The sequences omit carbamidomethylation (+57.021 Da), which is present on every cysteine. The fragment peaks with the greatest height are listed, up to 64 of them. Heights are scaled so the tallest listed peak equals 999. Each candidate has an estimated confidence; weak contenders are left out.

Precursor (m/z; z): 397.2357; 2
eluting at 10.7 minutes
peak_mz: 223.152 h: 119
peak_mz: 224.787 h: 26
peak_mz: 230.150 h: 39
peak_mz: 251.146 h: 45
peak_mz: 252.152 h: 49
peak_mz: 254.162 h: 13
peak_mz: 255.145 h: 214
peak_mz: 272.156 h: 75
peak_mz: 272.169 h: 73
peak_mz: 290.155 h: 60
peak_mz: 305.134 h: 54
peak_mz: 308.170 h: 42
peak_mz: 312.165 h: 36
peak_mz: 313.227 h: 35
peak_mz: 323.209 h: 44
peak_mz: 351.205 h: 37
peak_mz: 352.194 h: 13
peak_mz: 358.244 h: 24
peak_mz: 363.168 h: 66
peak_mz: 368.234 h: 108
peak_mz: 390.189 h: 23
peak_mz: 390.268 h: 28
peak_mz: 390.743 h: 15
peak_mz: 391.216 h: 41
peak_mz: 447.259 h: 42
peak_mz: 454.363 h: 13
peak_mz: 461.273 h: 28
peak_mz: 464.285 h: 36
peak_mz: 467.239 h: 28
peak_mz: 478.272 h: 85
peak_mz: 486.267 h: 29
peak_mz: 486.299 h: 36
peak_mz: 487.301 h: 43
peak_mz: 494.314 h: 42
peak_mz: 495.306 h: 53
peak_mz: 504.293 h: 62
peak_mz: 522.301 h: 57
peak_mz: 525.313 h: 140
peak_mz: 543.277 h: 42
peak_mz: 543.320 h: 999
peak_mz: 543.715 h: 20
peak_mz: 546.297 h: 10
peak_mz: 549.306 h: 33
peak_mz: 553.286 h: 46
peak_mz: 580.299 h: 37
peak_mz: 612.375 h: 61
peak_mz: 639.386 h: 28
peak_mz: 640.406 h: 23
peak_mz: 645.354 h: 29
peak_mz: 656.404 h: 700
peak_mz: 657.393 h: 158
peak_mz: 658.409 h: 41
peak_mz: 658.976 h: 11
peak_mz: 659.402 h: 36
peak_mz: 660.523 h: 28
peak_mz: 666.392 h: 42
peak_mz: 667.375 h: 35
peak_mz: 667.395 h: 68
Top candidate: HLGTIPR
ID confidence: probable, 90%
Modified residues: none
Chemical formula: C35H60N12O9
Theoretical neutral mass: 792.4606 Da
Mass error: -4.8 ppm
Explained intensity: 58%
Source protein: Glial fibrillary acidic protein (Gfap, P47819)
Organism: Rattus norvegicus
Observed mass: 792.457 Da
Order not fixed by the main ion series: T4-I5, P6-R7
Explained peaks:
mz,ion
223.152,a2+
251.146,b2+
255.145,y2-NH3+
272.156,int(LGT)
272.169,y2+
308.170,b3+
486.299,y4+
504.293,b5-H2O+
522.301,b5+
525.313,y5-H2O+
543.320,y5+
656.404,y6+

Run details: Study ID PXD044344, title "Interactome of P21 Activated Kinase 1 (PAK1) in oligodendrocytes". The material is from Rattus norvegicus. Sample details: material: primary oligodendrocyte culture cells; treatment: anti-PAK1 immunoprecipitation; time: 4 days in vitro; extract: PAK1 immunoprecipitate, in-gel trypsin digest. Peptides were generated by digestion with trypsin. MS used: timsTOF Pro.